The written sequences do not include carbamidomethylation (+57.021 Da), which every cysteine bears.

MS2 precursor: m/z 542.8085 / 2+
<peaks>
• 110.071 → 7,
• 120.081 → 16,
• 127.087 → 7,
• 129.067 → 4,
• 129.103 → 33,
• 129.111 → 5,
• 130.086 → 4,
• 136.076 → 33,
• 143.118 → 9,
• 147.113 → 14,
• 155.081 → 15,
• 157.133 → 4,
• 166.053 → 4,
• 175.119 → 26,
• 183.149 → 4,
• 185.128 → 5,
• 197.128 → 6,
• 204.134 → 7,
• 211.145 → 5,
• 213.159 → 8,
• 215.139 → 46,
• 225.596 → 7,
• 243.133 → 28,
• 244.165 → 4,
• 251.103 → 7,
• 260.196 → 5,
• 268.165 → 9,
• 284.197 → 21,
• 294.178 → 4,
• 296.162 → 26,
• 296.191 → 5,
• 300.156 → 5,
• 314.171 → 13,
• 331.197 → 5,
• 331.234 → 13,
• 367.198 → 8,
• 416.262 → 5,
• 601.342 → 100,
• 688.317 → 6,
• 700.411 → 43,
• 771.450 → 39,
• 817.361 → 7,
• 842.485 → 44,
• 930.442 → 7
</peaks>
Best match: ELAAVGQAVAR, probability 0.99
Formula: C46H81N15O15; Calculated mass: 1083.6037 Da; Cleavages seen: 6 of 10; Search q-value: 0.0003; Measured neutral mass: 1083.602 Da; Residues the ladder does not order: E1-L2, G6-Q7, A8-A10
Fragment matches:
int(LA-CO)	157.133
y1	175.119
int(LA)	185.128
a2	215.139
b2	243.133
b3-H2O	296.162
b3	314.171
b4-H2O	367.198
y4	416.262
y6	601.342
y7	700.411
y8	771.450
y9	842.485

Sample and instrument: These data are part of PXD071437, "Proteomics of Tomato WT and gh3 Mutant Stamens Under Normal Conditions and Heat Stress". Sample: Solanum lycopersicum. Conditions of this sample: strain: Micro-Tom; material: stamens from 10 mm floral buds. Cleavage enzyme: trypsin. Acquired on Q Exactive.